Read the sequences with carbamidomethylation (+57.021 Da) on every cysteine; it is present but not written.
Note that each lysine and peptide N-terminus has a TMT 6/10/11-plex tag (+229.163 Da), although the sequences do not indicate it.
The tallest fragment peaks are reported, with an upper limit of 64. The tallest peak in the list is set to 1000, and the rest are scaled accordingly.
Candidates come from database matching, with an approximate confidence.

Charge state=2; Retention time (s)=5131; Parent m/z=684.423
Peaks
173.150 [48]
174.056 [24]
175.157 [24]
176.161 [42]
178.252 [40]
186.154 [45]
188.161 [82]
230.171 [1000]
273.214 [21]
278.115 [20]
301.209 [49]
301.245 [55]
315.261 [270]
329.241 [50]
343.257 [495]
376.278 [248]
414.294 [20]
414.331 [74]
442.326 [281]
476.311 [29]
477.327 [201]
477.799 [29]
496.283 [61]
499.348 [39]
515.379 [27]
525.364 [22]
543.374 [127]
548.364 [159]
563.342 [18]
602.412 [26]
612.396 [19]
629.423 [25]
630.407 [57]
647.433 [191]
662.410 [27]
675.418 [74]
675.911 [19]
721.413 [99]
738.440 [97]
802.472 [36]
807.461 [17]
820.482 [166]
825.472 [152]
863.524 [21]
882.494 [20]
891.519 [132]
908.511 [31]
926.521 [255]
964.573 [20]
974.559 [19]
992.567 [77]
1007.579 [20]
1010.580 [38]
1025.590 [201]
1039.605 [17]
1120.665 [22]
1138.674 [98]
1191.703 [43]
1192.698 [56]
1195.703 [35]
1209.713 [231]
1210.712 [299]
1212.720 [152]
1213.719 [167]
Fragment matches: 376.28 (y1 +K), 477.33 (y2 +T), 548.36 (y3 +A), 738.44 (y4 +W(kyn)), 825.47 (y5 +S), 926.52 (y6 +T), 1025.59 (y7 +V), 343.26 (b1 +L), 442.33 (b2 +V), 543.37 (b3 +T), 630.41 (b4 +S), 820.48 (b5 +W(kyn)), 891.52 (b6 +A), 992.57 (b7 +T), 721.41 (y4-NH3), 807.46 (y5-H2O), 908.51 (y6-H2O), 1007.58 (y7-H2O), 525.36 (b3-H2O), 612.40 (b4-H2O), 802.47 (b5-H2O), 974.56 (b7-H2O), 315.26 (a1), 414.33 (a2), 515.38 (a3), 602.41 (a4), 863.52 (a6), 964.57 (a7), 675.42 (precursor-H2O++), 675.91 (precursor-NH3++), 278.12 (int. SW(kyn)), 230.17 (whole tag)
Sequences that fit:
1. LVTSW(kyn)ATK	0.90
Formula: C57[13C]8H108N12[15N]2O17
Protein: Threonine aldolase (Dhaf_1081, B8FZR7)
Position in protein: 319-326
Measured neutral mass: 1366.831 Da

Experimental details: This sample is of Desulfitobacterium hafniense DCB-2 origin. Sample conditions: strain: DCB-2; material: cells; extract: OFF-Gel peptide fraction; fraction: 12. Enzymatic digestion was performed using trypsin. Fragmentation: HCD; instrument: Orbitrap Fusion Lumos.